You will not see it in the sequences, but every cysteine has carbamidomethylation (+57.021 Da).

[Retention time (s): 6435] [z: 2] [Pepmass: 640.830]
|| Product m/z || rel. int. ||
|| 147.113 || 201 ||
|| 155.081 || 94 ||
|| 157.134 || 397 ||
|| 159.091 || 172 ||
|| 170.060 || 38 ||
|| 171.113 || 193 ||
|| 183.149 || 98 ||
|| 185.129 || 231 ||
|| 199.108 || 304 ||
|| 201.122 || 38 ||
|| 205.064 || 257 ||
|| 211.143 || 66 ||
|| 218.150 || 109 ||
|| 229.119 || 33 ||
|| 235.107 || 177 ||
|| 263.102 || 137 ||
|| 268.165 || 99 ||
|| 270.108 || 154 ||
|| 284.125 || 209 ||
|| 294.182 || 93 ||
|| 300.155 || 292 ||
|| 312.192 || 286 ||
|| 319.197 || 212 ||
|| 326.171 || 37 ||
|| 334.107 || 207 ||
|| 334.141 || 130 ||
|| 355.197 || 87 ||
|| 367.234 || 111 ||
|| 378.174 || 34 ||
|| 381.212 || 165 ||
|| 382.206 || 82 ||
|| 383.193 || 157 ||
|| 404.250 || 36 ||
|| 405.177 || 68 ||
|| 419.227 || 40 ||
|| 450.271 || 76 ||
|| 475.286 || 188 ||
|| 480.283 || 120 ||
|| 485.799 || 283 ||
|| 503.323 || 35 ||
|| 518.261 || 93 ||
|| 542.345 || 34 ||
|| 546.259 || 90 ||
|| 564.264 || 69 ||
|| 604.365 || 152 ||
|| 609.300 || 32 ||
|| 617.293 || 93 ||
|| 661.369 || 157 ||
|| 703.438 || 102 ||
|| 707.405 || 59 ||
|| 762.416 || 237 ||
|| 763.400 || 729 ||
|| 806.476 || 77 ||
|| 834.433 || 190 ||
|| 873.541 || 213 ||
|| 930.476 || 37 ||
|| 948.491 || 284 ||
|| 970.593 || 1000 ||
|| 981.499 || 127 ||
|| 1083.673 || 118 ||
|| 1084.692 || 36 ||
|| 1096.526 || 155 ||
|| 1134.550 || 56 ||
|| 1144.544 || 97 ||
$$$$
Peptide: ALDFAPADVYAK
Confidence: 0.99
Modified residues: none; Elemental formula: C60H89N13O18; Monoisotopic mass: 1279.6449 Da; Intensity explained: 37%; From protein: Putative disulphide-isomerase (Bd1341, Q6MNB8); Protein positions: 230-241; Precursor neutral mass: 1279.645 Da
Ions assigned: y1 147.113; y2 218.150; y3 381.212; y4 480.283; y7 763.400; y7^2 382.206; y8 834.433; y9 981.499; y10 1096.526; b2 185.129; b3 300.155; b5 518.261; b11 1134.550; y2-17 201.122; a2 157.134; int PAD 284.125; int DFA 334.141; int PADV 383.193; int PADVY 546.259; int PADVYA 617.293
Likely interfering peptide: TPLPGLVTVASVK/2 at m/z 641.39, with b2 199.108; b3 312.192; y4 404.250; y6 604.365; y7 703.438; y9 873.541; y10 970.593; y11 1083.673

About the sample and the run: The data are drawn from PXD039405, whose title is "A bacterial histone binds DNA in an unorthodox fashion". The sample: organism: Bdellovibrio bacteriovorus; material: cells; extract: whole cell extract; method: Q Exactive, HCD, 120 min gradient. The digesting enzyme was trypsin. Fragmentation | HCD.